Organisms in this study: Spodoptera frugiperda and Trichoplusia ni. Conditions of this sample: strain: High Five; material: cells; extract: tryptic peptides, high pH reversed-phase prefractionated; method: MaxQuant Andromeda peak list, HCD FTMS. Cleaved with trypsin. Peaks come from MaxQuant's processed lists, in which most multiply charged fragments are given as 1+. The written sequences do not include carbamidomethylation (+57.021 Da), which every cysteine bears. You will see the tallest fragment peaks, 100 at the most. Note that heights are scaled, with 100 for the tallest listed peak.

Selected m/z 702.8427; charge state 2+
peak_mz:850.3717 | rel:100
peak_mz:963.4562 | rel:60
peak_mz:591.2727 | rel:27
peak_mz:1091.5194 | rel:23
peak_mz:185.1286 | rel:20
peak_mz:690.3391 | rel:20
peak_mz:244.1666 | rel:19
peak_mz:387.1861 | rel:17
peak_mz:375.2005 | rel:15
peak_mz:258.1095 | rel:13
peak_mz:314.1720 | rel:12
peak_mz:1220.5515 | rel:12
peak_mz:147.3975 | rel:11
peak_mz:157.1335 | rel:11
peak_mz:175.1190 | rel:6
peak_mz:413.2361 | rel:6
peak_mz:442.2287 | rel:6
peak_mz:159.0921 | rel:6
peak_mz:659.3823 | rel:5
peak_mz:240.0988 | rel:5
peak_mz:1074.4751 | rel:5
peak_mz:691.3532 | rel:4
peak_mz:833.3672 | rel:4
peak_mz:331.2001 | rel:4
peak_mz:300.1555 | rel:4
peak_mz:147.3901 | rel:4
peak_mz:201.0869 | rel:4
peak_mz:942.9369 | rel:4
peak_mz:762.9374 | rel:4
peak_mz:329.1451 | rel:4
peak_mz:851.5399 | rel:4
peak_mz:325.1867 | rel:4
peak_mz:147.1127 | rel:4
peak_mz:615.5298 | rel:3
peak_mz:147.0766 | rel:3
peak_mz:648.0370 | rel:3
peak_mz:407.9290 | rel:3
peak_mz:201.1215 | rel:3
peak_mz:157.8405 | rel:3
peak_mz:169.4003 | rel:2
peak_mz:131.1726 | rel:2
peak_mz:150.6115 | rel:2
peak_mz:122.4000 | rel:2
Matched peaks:
- 157.1335: a(2)
- 175.1190: y(1)
- 185.1286: b(2)
- 201.0869: int. AE
- 201.1215: int. VT
- 240.0988: int. EQ-H2O
- 258.1095: int. EQ
- 314.1720: b(3)
- 329.1451: int. AEQ
- 375.2005: y(3)
- 387.1861: int. VTDA
- 442.2287: b(4)
- 591.2727: y(5)
- 690.3391: y(6)
- 850.3717: y(7)
- 963.4562: y(8)
- 1074.4751: y(9)-NH3
- 1091.5194: y(9)
- 1220.5515: y(10)
Peptide matches: {"LAEQICVTDAER": 0.99}
Modified residues: only the fixed ones | Monoisotopic mass: 1403.6715 Da | Bonds covered: 8 of 11 | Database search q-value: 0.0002 | From protein: Cation-transporting ATPase (LOC113494968, A0A7E5VLY2) | Neutral mass: 1403.671 Da | Order not fixed by the main ion series: L1-A2, T8-D9, A10-E11